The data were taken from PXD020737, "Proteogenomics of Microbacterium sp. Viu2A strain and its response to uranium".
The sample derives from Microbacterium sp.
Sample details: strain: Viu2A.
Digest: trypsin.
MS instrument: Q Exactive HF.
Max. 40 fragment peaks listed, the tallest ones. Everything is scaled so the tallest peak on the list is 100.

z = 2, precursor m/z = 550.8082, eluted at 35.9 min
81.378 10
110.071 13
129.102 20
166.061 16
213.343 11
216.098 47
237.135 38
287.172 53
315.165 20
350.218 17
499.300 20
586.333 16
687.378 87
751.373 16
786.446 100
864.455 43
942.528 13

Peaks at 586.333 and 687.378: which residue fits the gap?
With a residue mass of 101.048, threonine (T) matches the gap of 101.045.

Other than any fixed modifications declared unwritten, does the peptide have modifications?
None.

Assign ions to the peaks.
y5 499.300; y6 586.333; y7 687.378; y8 786.446; y10 942.528; b3 216.098; b4 315.165; a4 287.172

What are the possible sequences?
SAGVVTSPGGIR (confidence 99%)

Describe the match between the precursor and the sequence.
Against the calculated m/z of 550.8066, the error is +3.0 ppm.

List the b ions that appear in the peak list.
b3 and b4.